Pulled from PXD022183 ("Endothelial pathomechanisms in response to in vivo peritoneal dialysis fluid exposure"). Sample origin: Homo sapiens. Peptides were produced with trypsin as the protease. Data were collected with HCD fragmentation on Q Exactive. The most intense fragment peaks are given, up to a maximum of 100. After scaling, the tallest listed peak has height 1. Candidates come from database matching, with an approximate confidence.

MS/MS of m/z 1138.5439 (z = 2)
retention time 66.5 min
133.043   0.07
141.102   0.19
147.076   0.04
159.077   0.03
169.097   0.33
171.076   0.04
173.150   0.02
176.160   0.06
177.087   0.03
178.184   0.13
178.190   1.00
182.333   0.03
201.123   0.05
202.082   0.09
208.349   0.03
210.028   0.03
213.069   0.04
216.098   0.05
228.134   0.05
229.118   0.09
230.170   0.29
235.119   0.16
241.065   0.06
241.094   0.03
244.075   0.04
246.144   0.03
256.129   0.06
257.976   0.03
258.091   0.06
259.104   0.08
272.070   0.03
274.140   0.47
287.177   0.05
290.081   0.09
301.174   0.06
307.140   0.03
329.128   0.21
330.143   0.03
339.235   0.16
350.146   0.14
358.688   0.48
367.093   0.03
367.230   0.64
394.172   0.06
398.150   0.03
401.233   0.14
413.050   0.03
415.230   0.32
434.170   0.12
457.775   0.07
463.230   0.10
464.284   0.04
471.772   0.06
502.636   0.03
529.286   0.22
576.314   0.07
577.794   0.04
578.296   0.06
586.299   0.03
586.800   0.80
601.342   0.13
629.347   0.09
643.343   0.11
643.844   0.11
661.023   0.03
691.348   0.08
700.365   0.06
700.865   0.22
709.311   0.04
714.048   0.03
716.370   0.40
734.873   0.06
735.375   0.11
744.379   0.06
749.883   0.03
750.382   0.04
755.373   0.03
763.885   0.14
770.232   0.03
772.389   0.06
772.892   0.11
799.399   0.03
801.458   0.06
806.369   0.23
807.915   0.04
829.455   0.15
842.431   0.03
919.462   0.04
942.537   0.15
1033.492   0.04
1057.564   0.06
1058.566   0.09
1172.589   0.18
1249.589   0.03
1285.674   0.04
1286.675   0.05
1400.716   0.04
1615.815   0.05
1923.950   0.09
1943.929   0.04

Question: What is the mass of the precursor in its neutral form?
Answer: Take the m/z, subtract 1.00728, multiply what remains by 2, and you get 2275.073 Da.

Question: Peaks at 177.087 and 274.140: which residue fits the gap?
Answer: Delta = 97.053; match: proline (P) (residue mass 97.053).

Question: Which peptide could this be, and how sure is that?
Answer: [TMT6plex]-HPHDIIDDINSGAVEC[Carbamidomethyl]PAS
Confidence: 0.99

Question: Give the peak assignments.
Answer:
133.043  Imm-C(cam)
159.077  y2-H2O
177.087  y2
216.098  SGA internal
228.134  GAV internal
230.170  whole tag
241.094  NSG-H2O internal
256.129  y3-H2O
259.104  NSG internal
274.140  y3
329.128  C[Carbamidomethyl]PA internal
330.143  NSGA internal
339.235  a1
350.146  PHD internal
367.230  b1
434.170  y4
463.230  PHDI internal
464.284  b2
576.314  PHDII internal
601.342  b3
643.343  b9^2
643.844  b9^2 13C
700.365  b10^2
716.370  b4
734.873  b11-H2O^2
763.885  b12-NH3^2
772.389  b12^2
799.399  b13-NH3^2
801.458  a5
807.915  b13^2
829.455  b5
942.537  b6
1057.564  b7
1058.566  b7 13C
1172.589  b8
1285.674  b9
1286.675  b9 13C

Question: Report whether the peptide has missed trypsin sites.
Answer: None present.